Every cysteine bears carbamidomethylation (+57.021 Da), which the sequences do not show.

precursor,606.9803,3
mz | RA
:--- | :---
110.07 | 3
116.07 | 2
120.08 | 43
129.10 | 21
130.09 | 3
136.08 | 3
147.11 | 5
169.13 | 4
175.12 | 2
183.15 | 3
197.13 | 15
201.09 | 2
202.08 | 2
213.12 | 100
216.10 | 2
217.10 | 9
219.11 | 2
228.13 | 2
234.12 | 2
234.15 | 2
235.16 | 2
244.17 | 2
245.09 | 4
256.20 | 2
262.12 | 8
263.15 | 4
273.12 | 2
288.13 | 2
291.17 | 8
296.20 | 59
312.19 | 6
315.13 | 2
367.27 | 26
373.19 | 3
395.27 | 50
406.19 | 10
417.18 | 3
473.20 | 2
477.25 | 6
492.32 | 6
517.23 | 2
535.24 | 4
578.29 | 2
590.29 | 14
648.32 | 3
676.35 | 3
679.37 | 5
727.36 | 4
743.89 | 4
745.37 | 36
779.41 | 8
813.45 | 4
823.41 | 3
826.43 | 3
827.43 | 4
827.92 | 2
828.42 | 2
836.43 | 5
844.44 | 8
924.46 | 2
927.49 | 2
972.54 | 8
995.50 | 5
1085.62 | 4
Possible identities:
1) FNAENSAIKVPLEN[Deamidated]GSK (very strong)
Theoretical neutral mass: 1817.9159 Da | Backbone bonds with an ion: 14 of 16 | Order not shown by the fragments: N5-A7
Fragment annotation: 120.08 imm. F | 129.10 y1-H2O | 130.09 y1-NH3 | 147.11 y1 | 234.12 a2 | 234.15 y2 | 245.09 b2-NH3 | 262.12 b2 | 273.12 int(NSA) | 291.17 y3 | 315.13 int(NAE) | 373.19 y7^2+ | 406.19 y4 | 517.23 y5-H2O | 535.24 y5 | 648.32 y6 | 679.37 y13^2+ | 727.36 y7-H2O | 743.89 y14^2+ | 745.37 y7 | 779.41 y15^2+ | 826.43 y8-H2O | 836.43 y16^2+ | 844.44 y8 | 972.54 y9 | 1085.62 y10

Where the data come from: The sample was taken from Borreliella burgdorferi. Recorded for this sample: run type: fraction series; strain: B31-5A4; extract: total proteome, high pH reversed-phase fractionation; fraction: fraction 13.